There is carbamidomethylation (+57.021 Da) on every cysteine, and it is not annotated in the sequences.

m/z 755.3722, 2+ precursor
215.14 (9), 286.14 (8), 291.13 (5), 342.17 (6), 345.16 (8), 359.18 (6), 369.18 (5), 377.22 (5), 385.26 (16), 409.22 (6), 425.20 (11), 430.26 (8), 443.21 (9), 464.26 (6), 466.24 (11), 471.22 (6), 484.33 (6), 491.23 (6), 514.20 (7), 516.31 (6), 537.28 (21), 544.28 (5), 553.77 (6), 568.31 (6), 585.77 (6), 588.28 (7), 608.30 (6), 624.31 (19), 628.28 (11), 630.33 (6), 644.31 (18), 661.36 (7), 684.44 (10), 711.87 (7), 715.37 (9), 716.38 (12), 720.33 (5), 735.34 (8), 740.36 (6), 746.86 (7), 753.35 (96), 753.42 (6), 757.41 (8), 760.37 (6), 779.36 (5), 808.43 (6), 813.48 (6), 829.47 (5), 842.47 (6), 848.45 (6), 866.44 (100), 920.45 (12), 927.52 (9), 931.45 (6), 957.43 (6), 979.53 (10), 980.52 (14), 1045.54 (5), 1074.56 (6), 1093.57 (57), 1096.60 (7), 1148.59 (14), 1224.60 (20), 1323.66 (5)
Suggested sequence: GEVMNLLESAGFSR
Confidence: 99%
Modified residues: none; Precursor mass error: +0.3 ppm; Bond coverage: 10 of 13; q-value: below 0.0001; Order not fixed by the main ion series: G1-E2, F12-R14
Peak assignments: b3 at 286.14; internal-VMN at 345.16; internal-MNL at 359.18; y3 at 409.22; y8-NH3++ at 425.20; y4 at 466.24; b5-NH3 at 514.20; y5 at 537.28; y6 at 624.31; b6 at 644.31; y7-H2O at 735.34; b7-NH3 at 740.36; precursor-NH3++ at 746.86; y7 at 753.35; y8 at 866.44; y9 at 979.53; y10 at 1093.57; y11 at 1224.60; y12 at 1323.66

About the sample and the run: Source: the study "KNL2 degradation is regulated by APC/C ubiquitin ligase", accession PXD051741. Species: Arabidopsis thaliana. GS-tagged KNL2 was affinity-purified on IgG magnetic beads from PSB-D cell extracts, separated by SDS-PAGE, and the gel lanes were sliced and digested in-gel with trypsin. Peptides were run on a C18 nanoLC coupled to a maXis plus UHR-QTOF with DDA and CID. The sample: extract: IgG bead affinity purification, in-gel tryptic digest. Proteolysis: trypsin. Acquisition instrument: maXis.